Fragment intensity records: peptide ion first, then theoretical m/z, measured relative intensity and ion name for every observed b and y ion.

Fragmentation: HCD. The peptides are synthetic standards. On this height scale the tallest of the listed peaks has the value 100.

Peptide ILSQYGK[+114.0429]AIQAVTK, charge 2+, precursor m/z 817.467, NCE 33
147.113 17 y1
227.175 56 b2
248.160 59 y2
314.207 9 b3
347.229 19 y3
418.266 32 y4
442.266 8 b4
486.795 6 y8 2+
515.306 5 y9 2+
546.325 43 y5
596.838 19 y10 2+
605.329 5 b5
659.409 38 y6
660.867 3 y11 2+
662.351 7 b6
704.383 25 y12 2+
730.446 66 y7
760.925 10 y13 2+
904.489 5 b7
972.584 25 y8
975.526 7 b8
1029.605 100 y9
1088.610 3 b9
1192.668 72 y10
1216.668 3 b10
1320.727 7 y11
1407.759 35 y12

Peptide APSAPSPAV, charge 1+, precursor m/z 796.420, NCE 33
169.097 25 b2
189.123 2 y2
256.129 26 b3
286.176 100 y3
327.166 20 b4
373.208 14 y4
424.219 6 b5
470.261 43 y5
511.251 14 b6
541.298 8 y6
608.304 2 b7
679.341 4 b8
725.383 6 y8

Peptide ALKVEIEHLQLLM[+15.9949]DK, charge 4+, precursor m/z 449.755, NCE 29
147.113 25 y1
185.128 21 b2
261.633 5 y4 2+
262.140 26 y2
271.171 2 b5 2+
313.223 7 b3
318.175 11 y5 2+
387.892 3 b10 3+
409.175 78 y3
412.292 12 b4
438.747 2 y7 2+
460.764 27 b8 2+
507.276 23 y8 2+
517.306 19 b9 2+
522.259 47 y4
537.964 88 y13 3+
541.334 22 b5
571.797 19 y9 2+
575.659 60 y14 3+
581.335 59 b10 2+
628.339 30 y10 2+
635.343 38 y5
637.877 19 b11 2+
692.861 35 y11 2+
742.395 100 y12 2+
763.402 25 y6
783.461 7 b7
806.442 9 y13 2+
876.486 20 y7
920.520 4 b8
1013.545 10 y8

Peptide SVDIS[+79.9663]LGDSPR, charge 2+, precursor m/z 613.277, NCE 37
175.119 34 y1
187.108 58 b2
272.172 30 y2
302.135 75 b3
359.204 100 y3
474.231 10 y4
520.226 6 y9 2+
531.252 96 y5
644.336 44 y6
811.335 11 y7

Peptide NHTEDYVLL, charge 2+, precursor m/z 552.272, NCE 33
132.102 23 y1
245.186 43 y2
252.109 25 b2
353.157 8 b3
482.199 6 b4
597.226 39 b5
760.290 100 b6
859.358 75 b7
972.442 6 b8

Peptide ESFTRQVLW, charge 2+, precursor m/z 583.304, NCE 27
205.097 96 y1
217.082 6 b2
318.181 43 y2
375.182 6 b6 2+
424.717 13 b7 2+
475.266 1 y7 2+
481.259 5 b8 2+
621.299 3 b5
701.409 5 y5
749.358 13 b6
802.457 15 y6
848.426 65 b7
949.525 14 y7
961.510 100 b8
1036.557 3 y8

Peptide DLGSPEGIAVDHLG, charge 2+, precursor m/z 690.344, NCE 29
189.123 2 y2
229.118 55 b2
286.140 52 b3
326.182 12 y3
373.172 31 b4
441.209 14 y4
504.261 89 y10 2+
540.278 12 y5
547.777 9 y11 2+
576.288 2 y12 2+
599.267 1 b6
611.315 32 y6
656.289 2 b7
724.399 5 y7
769.373 2 b8
781.420 27 y8
910.463 10 y9
1007.516 100 y10
1094.548 6 y11
1151.569 23 y12

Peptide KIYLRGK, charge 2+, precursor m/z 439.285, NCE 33
147.113 24 y1
204.134 6 y2
242.186 6 b2
375.237 6 y6 2+
473.319 9 y4
636.383 100 y5
749.467 60 y6

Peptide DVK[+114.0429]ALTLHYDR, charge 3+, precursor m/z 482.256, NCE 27
175.119 10 y1
215.103 12 b2
290.146 4 y2
295.638 16 y4 2+
352.180 3 y5 2+
402.704 15 y6 2+
453.209 20 y3
457.241 18 b3
459.246 17 y7 2+
494.764 66 y8 2+
578.311 1 b9 2+
590.268 26 y4
615.833 100 y9 2+
665.367 2 y10 2+
703.352 9 y5
742.409 2 b6
804.400 19 y6
917.484 12 y7
988.521 5 y8

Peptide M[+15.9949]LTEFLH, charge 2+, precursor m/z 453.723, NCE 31
156.077 100 y1
261.127 10 b2
269.161 22 y2
362.174 2 b3
416.229 14 y3
545.272 7 y4
646.320 22 y5
751.370 4 b6
759.404 4 y6

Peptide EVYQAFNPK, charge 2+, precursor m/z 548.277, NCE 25
147.113 2 y1
229.118 32 b2
244.166 33 y2
352.690 7 y6 2+
358.208 22 y3
392.182 3 b3
434.222 54 y7 2+
483.756 2 y8 2+
505.277 40 y4
520.240 2 b4
576.314 100 y5
591.277 4 b5
704.373 48 y6
867.436 72 y7

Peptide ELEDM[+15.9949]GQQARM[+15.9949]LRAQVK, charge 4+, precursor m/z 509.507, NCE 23
147.113 1 y1
243.134 5 b2
406.236 4 y10 3+
448.922 2 y11 3+
467.930 55 y12 3+
516.941 29 y13 3+
555.284 100 y14 3+
598.298 81 y15 3+
635.993 4 y16 3+
701.391 1 y12 2+

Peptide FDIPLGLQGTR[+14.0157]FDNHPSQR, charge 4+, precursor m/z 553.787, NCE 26
244.135 1 y4 2+
263.103 13 b2
369.686 2 y6 2+
376.187 3 b3
487.262 3 y4
542.941 7 y14 3+
580.636 8 y15 3+
612.987 100 y16 3+
650.682 9 y17 3+
664.826 3 y11 2+
728.856 5 y12 2+
785.398 1 y13 2+
813.908 13 y14 2+
870.450 4 y15 2+
918.977 2 y16 2+

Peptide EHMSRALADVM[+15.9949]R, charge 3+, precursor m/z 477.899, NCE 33
175.119 22 y1
267.109 46 b2
322.154 2 y2
356.663 5 b6 2+
398.149 7 b3
413.205 2 b7 2+
421.223 22 y3
474.258 2 y8 2+
506.237 7 b9 2+
517.774 41 y9 2+
536.250 15 y4
583.294 100 y10 2+
607.287 20 y5
651.824 5 y11 2+
720.371 2 y6
791.408 2 y7